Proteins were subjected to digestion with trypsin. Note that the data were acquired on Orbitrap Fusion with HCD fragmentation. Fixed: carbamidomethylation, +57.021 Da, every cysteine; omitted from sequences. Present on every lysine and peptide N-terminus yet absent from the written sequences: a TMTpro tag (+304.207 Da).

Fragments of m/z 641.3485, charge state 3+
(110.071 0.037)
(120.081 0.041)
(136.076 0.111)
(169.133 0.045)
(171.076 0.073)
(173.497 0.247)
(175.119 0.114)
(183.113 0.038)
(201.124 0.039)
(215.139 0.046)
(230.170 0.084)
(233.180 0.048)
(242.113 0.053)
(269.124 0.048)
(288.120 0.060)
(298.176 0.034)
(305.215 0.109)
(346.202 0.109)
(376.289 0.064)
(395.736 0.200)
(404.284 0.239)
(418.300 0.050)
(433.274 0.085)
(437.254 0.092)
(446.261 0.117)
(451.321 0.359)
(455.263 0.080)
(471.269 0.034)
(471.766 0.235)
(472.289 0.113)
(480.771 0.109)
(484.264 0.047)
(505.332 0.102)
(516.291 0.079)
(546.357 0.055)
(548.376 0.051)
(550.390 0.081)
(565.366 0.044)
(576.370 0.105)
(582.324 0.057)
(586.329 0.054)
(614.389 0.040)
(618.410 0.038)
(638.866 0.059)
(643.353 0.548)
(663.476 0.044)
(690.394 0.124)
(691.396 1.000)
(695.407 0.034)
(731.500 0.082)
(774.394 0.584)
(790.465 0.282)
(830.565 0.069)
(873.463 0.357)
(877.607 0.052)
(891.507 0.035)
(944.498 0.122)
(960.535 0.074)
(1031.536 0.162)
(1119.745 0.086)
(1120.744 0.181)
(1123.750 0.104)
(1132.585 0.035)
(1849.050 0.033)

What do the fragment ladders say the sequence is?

The neutral mass calculated from the precursor m/z 641.3485 and charge 3+ is 1921.024 Da.

For the y series, read from the C-terminus and start from water plus a proton (19.018):
y1 175.119: +156.101 = R
y(n) 472.289: +297.170 = a gap, left open
y(n) 586.329: +114.040 = N
y(n) 643.353: +57.024 = G
y(n) 774.394: +131.041 = M
y(n) 873.463: +99.069 = V
y(n) 944.498: +71.035 = A
y(n) 1031.536: +87.038 = S
y(n) 1132.585: +101.049 = T
Taking the last y ion from MH+ leaves 789.45 = a gap, left open

Reading the b ions from the N-terminus, with a proton (1.007) as the start:
b1 404.284: +403.277 = V with the terminal +304.21
b2 505.332: +101.048 = T
b3 576.370: +71.038 = A
b4 691.396: +115.026 = D
b5 790.465: +99.069 = V
b6 891.507: +101.042 = T

Partial sequence: VTADVTSAVMGN<297.170>R.

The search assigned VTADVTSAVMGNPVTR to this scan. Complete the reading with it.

297.170 Da is PVT, whose residues add up to 297.169.
Total: 1921.026 Da calculated, 1921.024 Da from the precursor.

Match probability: 99%
Marked peaks: 175.119 -> y1 | 472.289 -> y4 | 586.329 -> y5 | 643.353 -> y6 | 774.394 -> y7 | 873.463 -> y8 | 944.498 -> y9 | 1031.536 -> y10 | 1132.585 -> y11 | 404.284 -> b1 | 505.332 -> b2 | 576.370 -> b3 | 691.396 -> b4 | 790.465 -> b5 | 891.507 -> b6 | 455.263 -> y4-NH3 | 960.535 -> b7-H2O | 376.289 -> a1 | 548.376 -> a3 | 183.113 -> internal-VT-H2O | 201.124 -> internal-VT | 269.124 -> internal-GNP | 288.120 -> internal-TAD | 298.176 -> internal-PVT | 305.215 -> cleaved tag